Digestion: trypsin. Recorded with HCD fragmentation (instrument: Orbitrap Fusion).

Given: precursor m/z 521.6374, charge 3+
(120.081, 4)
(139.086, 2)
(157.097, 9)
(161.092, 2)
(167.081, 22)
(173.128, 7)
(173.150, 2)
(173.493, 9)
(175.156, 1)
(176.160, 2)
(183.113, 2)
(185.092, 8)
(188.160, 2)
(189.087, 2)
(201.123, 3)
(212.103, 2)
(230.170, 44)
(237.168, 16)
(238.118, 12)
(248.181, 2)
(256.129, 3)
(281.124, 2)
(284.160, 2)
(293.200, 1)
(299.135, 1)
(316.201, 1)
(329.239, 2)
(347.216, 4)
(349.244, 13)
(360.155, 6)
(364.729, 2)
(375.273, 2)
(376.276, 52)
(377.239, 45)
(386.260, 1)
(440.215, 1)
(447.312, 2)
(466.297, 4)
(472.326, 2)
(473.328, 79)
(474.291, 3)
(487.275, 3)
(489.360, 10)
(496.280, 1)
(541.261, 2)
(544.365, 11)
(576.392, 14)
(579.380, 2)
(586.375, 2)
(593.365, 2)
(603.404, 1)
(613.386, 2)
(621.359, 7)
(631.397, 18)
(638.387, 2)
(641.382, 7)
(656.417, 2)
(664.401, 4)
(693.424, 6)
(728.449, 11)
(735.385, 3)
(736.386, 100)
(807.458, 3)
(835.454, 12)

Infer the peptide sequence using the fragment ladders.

At charge 3+, a precursor m/z of 521.6374 gives a neutral mass of 1561.890 Da.

y series, reading in from the C-terminus, initial value water plus a proton (19.018):
y1 376.276: +357.258 = K(+229.16)
y2 473.328: +97.052 = P
y3 544.365: +71.037 = A
y4 631.397: +87.032 = S
y5 728.449: +97.052 = P
Last y ion to MH+: 834.45 = a stretch of undetermined residues

With a proton (1.007) as the starting point, the b ladder from the N-terminus reads:
b1 377.239: +376.232 = F with the terminal +229.16
b2 474.291: +97.052 = P
b3 621.359: +147.068 = F
b4 736.386: +115.027 = D
b5 835.454: +99.068 = V

The matched peptide reads [+229.1629]-FPFDVPSAPK[+229.1629] and has a calculated mass of 1561.891 Da.

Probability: 0.99
Assigned peaks: imm. F 120.081, int PS-CO 157.097, int PS-H2O 167.081, int PS 185.092, whole tag 230.170, y2++ 237.168, int PSA-H2O 238.118, int PSA 256.129, int VPS 284.160, y4++ 316.201, a1+ 349.244, int PFD 360.155, y5++ 364.729, y1+ 376.276, b1+ 377.239, y2+ 473.328, b2+ 474.291, y3+ 544.365, a3+ 593.365, y4-H2O+ 613.386, b3+ 621.359, y4+ 631.397, y5+ 728.449, b4+ 736.386, a5+ 807.458, b5+ 835.454